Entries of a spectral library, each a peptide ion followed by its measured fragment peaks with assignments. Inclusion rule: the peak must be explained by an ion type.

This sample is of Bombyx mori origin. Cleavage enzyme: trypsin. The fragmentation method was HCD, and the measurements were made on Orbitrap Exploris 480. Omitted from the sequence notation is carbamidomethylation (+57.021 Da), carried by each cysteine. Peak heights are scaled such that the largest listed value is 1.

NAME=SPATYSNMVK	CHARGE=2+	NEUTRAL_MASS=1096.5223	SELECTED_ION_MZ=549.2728
129.10=0.33 y1-18
130.09=0.27 y1-17
136.08=0.23 immonium Y
141.10=0.31 int. PA-28
145.10=0.07 int. AT-28
147.11=0.46 y1
157.10=1.00 a2
169.10=0.26 int. PA
173.09=0.05 int. AT
185.09=0.75 b2
202.08=0.07 int. SN
237.12=0.05 int. TY-28
238.12=0.14 b3-18
246.18=0.17 y2
252.14=0.05 int. PAT-18
256.13=0.30 b3
265.12=0.04 int. TY
270.15=0.07 int. PAT
339.17=0.11 b4-18
357.18=0.08 b4
365.15=0.07 int. YSN
377.22=0.09 y3
432.19=0.04 int. SNMV
491.27=0.10 y4
496.19=0.05 int. YSNM
496.75=0.14 y9-18^2+
502.23=0.04 b5-18
505.76=0.13 y9^2+
578.30=0.24 y5
634.29=0.05 int. PATYSN
703.31=0.04 b7-18
741.36=0.36 y6
824.40=0.04 y7-18
842.41=0.55 y7
895.44=0.10 y8-18
913.45=0.60 y8
Estimated confidence: high, 99%